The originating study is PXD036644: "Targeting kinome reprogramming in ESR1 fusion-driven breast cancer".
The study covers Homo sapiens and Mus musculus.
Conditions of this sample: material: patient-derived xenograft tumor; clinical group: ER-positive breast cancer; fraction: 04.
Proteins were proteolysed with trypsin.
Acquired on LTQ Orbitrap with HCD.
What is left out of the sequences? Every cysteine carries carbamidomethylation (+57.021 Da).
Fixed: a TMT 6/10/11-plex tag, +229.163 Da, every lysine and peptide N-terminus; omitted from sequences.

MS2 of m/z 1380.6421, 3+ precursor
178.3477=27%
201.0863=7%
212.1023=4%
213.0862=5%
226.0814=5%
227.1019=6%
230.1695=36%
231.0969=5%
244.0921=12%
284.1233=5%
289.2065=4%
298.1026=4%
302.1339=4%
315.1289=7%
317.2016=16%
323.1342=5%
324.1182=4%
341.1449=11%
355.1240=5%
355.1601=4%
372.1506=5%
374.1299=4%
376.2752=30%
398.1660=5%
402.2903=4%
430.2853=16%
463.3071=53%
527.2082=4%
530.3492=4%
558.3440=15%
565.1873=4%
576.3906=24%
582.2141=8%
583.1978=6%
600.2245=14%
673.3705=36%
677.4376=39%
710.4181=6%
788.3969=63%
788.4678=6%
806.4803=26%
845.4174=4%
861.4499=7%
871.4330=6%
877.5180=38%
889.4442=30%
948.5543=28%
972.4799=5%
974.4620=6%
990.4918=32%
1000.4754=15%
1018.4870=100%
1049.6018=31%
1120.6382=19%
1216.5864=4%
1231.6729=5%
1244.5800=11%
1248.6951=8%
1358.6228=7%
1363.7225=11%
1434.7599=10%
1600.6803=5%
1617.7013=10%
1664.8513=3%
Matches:
1. SLQDDTEPENGSDISSAENEQTEADQATAAETLSK (99%)
Formula: C162[13C]8H273N43[15N]2O74
Theoretical neutral mass: 4138.9192 Da
Precursor error: -3.5 ppm
Explained intensity: 90%
Bond coverage: 23 of 34
Neutral mass: 4138.904 Da
Residues the ladder does not order: P8-E9, G11-D13, I14-Q21, T22-E23
Fragment annotation:
int AE 201.0863
int TE-H2O 213.0862
int EP 227.1019
whole tag 230.1695
int TE 231.0969
int QD 244.0921
int TEA-H2O 284.1233
a1 289.2065
int TEA 302.1339
int AEN 315.1289
b1 317.2016
int PEN-H2O 323.1342
int PEN 341.1449
int NEQ 372.1506
int NGSD 374.1299
y1 376.2752
int PENG 398.1660
a2 402.2903
b2 430.2853
y2 463.3071
a3 530.3492
b3 558.3440
y3 576.3906
int PENGSD 600.2245
b4 673.3705
y4 677.4376
b5 788.3969
y5-H2O 788.4678
y5 806.4803
a6 861.4499
b6-H2O 871.4330
y6 877.5180
b6 889.4442
y7 948.5543
a7 990.4918
b7-H2O 1000.4754
b7 1018.4870
y8 1049.6018
y9 1120.6382
a9 1216.5864
y10-NH3 1231.6729
b9 1244.5800
y10 1248.6951
b10 1358.6228
y11 1363.7225
y12 1434.7599
b13-NH3 1600.6803
b13 1617.7013
y14 1664.8513